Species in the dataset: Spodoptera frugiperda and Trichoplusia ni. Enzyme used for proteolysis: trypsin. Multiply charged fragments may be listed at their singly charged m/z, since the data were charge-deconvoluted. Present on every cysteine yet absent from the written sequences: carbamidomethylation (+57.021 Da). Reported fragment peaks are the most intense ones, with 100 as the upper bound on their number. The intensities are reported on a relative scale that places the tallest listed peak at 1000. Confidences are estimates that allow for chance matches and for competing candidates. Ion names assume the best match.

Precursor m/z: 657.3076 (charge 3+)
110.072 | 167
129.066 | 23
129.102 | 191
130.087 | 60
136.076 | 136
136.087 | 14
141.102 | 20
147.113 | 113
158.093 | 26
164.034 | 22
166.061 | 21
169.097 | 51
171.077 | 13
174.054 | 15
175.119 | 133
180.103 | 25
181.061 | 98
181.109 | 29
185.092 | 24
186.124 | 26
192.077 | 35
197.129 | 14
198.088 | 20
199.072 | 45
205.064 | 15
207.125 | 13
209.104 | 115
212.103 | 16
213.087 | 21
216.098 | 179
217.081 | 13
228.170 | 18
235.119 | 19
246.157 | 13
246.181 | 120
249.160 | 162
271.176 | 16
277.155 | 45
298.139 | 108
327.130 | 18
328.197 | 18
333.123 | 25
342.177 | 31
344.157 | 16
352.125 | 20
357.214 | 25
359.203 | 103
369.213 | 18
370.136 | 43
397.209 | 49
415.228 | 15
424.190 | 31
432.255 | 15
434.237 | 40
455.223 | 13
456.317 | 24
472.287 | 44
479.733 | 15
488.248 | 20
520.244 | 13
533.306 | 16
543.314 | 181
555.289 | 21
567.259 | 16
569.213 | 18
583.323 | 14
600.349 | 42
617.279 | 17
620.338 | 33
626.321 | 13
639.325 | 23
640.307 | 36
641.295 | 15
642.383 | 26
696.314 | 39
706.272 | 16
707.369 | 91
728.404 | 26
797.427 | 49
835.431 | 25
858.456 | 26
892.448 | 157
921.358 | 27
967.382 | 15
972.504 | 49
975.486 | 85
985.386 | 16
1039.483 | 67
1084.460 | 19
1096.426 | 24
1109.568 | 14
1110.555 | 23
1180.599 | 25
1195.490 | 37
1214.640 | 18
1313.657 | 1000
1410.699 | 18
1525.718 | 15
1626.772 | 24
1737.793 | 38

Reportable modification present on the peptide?
None.

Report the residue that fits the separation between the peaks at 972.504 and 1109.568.
A gap of 137.064 fits histidine (H), residue mass 137.059.

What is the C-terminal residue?
Lysine, written K.

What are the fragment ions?
147.113 y1 +K
246.181 y2 +V
543.314 y5 +PAE
642.383 y6 +V
858.456 y8 +SE
972.504 y9 +N
1109.568 y10 +H
555.289 y10 2+
1180.599 y11 +A
1410.699 y13 +TE
1525.718 y14 +D
1626.772 y15 +T
216.098 b2 +SQ
344.157 b3 +Q
129.102 y1-H2O
130.087 y1-NH3
228.170 y2-H2O
357.214 y3-H2O
1737.793 y16-NH3
198.088 b2-H2O
199.072 b2-NH3
327.130 b3-NH3
298.139 internal PAE
397.209 internal EVPA
110.072 immonium H

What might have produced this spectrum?
SQQTDTEAHNSEVPAEVK - very strong